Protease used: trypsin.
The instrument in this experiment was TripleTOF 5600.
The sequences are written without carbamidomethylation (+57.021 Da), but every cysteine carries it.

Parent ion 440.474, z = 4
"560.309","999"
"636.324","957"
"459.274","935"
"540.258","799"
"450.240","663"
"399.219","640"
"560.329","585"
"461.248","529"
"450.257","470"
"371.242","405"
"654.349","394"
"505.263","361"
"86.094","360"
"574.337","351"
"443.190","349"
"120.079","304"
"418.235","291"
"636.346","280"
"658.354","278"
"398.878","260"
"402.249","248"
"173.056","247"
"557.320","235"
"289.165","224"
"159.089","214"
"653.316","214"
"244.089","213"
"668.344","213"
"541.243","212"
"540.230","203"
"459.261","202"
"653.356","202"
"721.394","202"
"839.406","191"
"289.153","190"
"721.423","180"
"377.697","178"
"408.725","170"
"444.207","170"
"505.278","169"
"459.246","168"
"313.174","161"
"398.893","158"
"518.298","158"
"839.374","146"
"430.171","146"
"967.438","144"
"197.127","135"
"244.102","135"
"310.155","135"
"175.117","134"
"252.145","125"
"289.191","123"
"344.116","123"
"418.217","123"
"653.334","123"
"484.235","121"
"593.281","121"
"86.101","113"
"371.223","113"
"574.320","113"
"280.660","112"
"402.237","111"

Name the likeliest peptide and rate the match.
KFNALFAQGNYSEAAK
Probability correct: 0.99

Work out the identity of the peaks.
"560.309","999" [?]
"636.324","957" [?]
"459.274","935" [?]
"540.258","799" [?]
"450.240","663" [?]
"399.219","640" [?]
"560.329","585" [?]
"461.248","529" [b4]
"450.257","470" [?]
"371.242","405" [?]
"654.349","394" [?]
"505.263","361" [y5]
"86.094","360" [immonium L/I]
"574.337","351" [b5]
"443.190","349" [?]
"120.079","304" [immonium F]
"418.235","291" [y4]
"636.346","280" [?]
"658.354","278" [?]
"398.878","260" [?]
"402.249","248" [?]
"173.056","247" [?]
"557.320","235" [?]
"289.165","224" [?]
"159.089","214" [?]
"653.316","214" [?]
"244.089","213" [?]
"668.344","213" [?]
"541.243","212" [?]
"540.230","203" [?]
"459.261","202" [?]
"653.356","202" [?]
"721.394","202" [b6]
"839.406","191" [?]
"289.153","190" [?]
"721.423","180" [?]
"377.697","178" [?]
"408.725","170" [?]
"444.207","170" [?]
"505.278","169" [?]
"459.246","168" [?]
"313.174","161" [?]
"398.893","158" [?]
"518.298","158" [?]
"839.374","146" [y8]
"430.171","146" [?]
"967.438","144" [y9]
"197.127","135" [?]
"244.102","135" [?]
"310.155","135" [?]
"175.117","134" [?]
"252.145","125" [?]
"289.191","123" [y3]
"344.116","123" [?]
"418.217","123" [?]
"653.334","123" [?]
"484.235","121" [y9^2]
"593.281","121" [y11^2]
"86.101","113" [?]
"371.223","113" [?]
"574.320","113" [?]
"280.660","112" [?]
"402.237","111" [?]

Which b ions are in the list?
b4, b5 and b6.